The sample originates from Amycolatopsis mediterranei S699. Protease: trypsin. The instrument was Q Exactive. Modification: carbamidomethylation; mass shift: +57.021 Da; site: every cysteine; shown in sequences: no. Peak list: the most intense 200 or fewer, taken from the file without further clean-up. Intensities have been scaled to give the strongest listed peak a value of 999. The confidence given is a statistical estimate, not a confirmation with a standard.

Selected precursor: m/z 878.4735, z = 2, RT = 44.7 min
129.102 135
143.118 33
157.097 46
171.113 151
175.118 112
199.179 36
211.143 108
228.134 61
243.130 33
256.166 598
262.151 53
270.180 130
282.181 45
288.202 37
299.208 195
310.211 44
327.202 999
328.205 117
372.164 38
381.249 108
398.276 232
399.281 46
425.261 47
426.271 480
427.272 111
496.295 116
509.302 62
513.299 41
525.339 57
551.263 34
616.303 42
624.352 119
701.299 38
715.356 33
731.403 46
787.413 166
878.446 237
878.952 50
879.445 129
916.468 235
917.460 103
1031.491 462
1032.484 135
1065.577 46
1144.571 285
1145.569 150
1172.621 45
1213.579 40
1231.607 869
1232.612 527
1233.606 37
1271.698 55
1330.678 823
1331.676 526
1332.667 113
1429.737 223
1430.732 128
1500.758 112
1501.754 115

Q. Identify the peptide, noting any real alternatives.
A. {"GVVAVVSLDEYQAHLR": "almost certain"}

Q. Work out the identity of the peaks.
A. [(327.202, "b4"), (1231.607, "y10"), (1330.678, "y11"), (256.166, "b3"), (1232.612, "y10 isotope"), (1331.676, "y11 isotope"), (426.271, "b5"), (1031.491, "y8"), (1144.571, "y9"), (916.468, "y7"), (398.276, "a5"), (1429.737, "y12"), (299.208, "a4"), (787.413, "y6"), (171.113, "internal VA"), (1145.569, "y9 isotope"), (129.102, "a2"), (270.180, "internal VVA"), (1430.732, "y12 isotope"), (624.352, "y5"), (328.205, "b4 isotope"), (496.295, "y4"), (1501.754, "y13 isotope"), (1500.758, "y13"), (175.118, "y1"), (427.272, "b5 isotope"), (525.339, "b6"), (425.261, "y3"), (399.281, "a5 isotope"), (157.097, "b2"), (616.303, "y10 2+"), (1213.579, "y10-H2O"), (1233.606, "y10 2nd isotope"), (288.202, "y2"), (143.118, "internal VA-CO")]

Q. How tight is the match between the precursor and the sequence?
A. Theoretical m/z 878.4730; mass error +0.5 ppm.

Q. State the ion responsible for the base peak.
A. Ion: b4. m/z: 327.202. Corresponds to the first 4 residues (GVVA), charge 1+.

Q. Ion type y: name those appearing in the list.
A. y1, y2, y3, y4, y5, y6, y7, y8, y9, y10, y11, y12 and y13.